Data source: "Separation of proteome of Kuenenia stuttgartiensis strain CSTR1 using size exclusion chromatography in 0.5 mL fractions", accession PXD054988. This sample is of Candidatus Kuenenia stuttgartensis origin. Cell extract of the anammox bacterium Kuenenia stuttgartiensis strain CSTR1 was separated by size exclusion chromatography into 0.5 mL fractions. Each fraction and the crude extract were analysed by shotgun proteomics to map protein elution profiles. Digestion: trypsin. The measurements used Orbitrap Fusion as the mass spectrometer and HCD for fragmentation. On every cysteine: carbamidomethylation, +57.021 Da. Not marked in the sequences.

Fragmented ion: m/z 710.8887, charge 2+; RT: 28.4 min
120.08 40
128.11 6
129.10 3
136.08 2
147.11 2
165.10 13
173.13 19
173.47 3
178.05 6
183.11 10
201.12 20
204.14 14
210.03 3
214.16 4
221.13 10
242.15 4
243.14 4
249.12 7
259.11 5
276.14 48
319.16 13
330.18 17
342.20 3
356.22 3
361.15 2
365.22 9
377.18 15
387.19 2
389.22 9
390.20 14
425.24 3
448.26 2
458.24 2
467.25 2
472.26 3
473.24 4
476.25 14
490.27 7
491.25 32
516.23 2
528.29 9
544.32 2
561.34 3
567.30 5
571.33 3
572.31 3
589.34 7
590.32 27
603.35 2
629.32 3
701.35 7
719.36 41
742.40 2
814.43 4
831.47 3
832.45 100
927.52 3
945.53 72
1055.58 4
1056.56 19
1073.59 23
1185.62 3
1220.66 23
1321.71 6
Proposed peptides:
1. VTFQILEVTADGK (prob. 99%)
Theoretical neutral mass: 1419.7609 Da; Precursor error: +1.3 ppm; Cleavages seen: 12 of 12; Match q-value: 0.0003; From protein: S-layer protein (KsCSTR_09970, A0A6G7GLF5); Order not fixed by the main ion series: none
Peak labels:
y1: 147.11
y2: 204.14
y3: 319.16
y4: 390.20
y5: 491.25
y6: 590.32
y7: 719.36
y8: 832.45
y9: 945.53
y10: 1073.59
y11: 1220.66
y12: 1321.71
b2: 201.12
b4: 476.25
b5: 589.34
b7: 831.47
y1-H2O: 129.10
y5-H2O: 473.24
y7-H2O: 701.35
y9-H2O: 927.52
y10-H2O: 1055.58
y10-NH3: 1056.56
y10-H2O^2+: 528.29
b2-H2O: 183.11
b3-H2O: 330.18
b4-H2O: 458.24
b5-H2O: 571.33
b5-NH3: 572.31
b7-NH3: 814.43
a2: 173.13
a4: 448.26
a5: 561.34
internal QI-CO: 214.16
internal TF-CO: 221.13
internal QI: 242.15
internal LE: 243.14
internal TF: 249.12
internal FQ: 276.14
internal LEV: 342.20
internal ILE: 356.22
internal TFQ: 377.18
internal VTAD: 387.19
internal FQI: 389.22
internal TFQI: 490.27
immonium F: 120.08